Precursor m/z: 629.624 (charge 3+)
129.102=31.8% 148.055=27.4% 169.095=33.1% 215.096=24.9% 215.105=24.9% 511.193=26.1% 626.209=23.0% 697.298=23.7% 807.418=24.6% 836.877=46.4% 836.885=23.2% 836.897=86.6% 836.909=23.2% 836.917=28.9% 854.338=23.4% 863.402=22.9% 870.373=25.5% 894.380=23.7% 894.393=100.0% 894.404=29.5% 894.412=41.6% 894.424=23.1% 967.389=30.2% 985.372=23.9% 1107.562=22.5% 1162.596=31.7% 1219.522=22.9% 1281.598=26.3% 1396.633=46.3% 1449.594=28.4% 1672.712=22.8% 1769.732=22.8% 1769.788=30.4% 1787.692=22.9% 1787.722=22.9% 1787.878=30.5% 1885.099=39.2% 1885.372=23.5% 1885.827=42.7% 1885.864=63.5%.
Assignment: VDGDNSHVEMKLAVDEE, fairly high, 90%
Modified residues: none | Molecular formula: C77H123N21O32S | Theoretical neutral mass: 1885.8364 Da | Bonds covered: 5 of 16 | Taxon: Homo sapiens
Assignments:
| m/z | ion |
|---|---|
| 148.055 | y1 |
| 215.105 | b2 |
| 836.877 | y15^2 |
| 870.373 | b16^2 |
| 894.393 | y16^2 |
| 1162.596 | y10 |
| 1281.598 | y11-H2O |
| 1396.633 | b13 |
| 1672.712 | y15 |
| 1769.788 | y16-H2O |
| 1787.722 | y16 |

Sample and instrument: Sample origin: Homo sapiens. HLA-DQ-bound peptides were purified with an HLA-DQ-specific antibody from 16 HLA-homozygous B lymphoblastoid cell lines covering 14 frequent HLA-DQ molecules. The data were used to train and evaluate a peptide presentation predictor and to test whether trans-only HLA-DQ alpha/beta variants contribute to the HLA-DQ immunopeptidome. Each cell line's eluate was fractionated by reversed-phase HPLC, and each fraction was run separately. Protease: none. Data acquired on TripleTOF 5600.